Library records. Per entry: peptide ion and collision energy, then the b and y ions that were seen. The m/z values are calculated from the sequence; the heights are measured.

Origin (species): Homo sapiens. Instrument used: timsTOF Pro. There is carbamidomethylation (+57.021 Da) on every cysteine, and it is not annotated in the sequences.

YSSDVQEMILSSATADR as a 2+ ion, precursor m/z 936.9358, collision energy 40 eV
453.162=66.4% [b4+]
533.268=49.1% [y5+]
552.230=100.0% [b5+]
620.300=78.2% [y6+]
680.289=45.5% [b6+]
707.332=50.9% [y7+]
809.331=48.2% [b7+]
820.416=59.1% [y8+]
933.500=8.2% [y9+]
940.372=30.9% [b8+]
1053.456=66.4% [b9+]
1064.541=63.6% [y10+]
1166.540=55.5% [b10+]
1193.583=62.7% [y11+]
1321.642=60.0% [y12+]

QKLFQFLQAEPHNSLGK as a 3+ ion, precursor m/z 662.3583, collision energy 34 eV
257.161=58.7% [b2+]
370.245=57.1% [b3+]
376.706=68.9% [y7++]
517.313=42.9% [b4+]
552.814=56.5% [b9++]
645.372=27.7% [b5+]
734.391=29.4% [b12++]
752.405=100.0% [y7+]
792.440=46.3% [b6+]
808.415=38.4% [y14++]
881.448=36.2% [y8+]
952.485=51.4% [y9+]
1080.543=35.0% [y10+]
1193.627=52.5% [y11+]

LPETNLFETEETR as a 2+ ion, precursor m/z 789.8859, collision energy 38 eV
340.187=96.5% [b3+]
405.209=73.6% [y3+]
534.252=68.9% [y4+]
555.277=47.1% [b5+]
635.299=58.6% [y5+]
668.361=100.0% [b6+]
764.342=74.7% [y6+]
911.411=34.5% [y7+]
1138.537=37.9% [y9+]
1239.585=33.3% [y10+]

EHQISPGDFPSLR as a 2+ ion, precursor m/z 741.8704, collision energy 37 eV
395.167=100.0% [b3+]
472.288=77.1% [y4+]
508.251=67.6% [b4+]
595.283=23.8% [b5+]
619.356=70.5% [y5+]
791.405=60.0% [y7+]
864.385=50.5% [b8+]
888.457=53.3% [y8+]
975.489=97.1% [y9+]
1011.453=33.3% [b9+]
1088.573=44.8% [y10+]
1216.632=49.5% [y11+]

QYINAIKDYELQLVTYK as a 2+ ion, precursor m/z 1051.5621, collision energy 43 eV
411.224=41.1% [y3+]
519.256=48.2% [b4+]
623.376=100.0% [y5+]
864.519=61.6% [y7+]
1271.652=8.0% [y10+]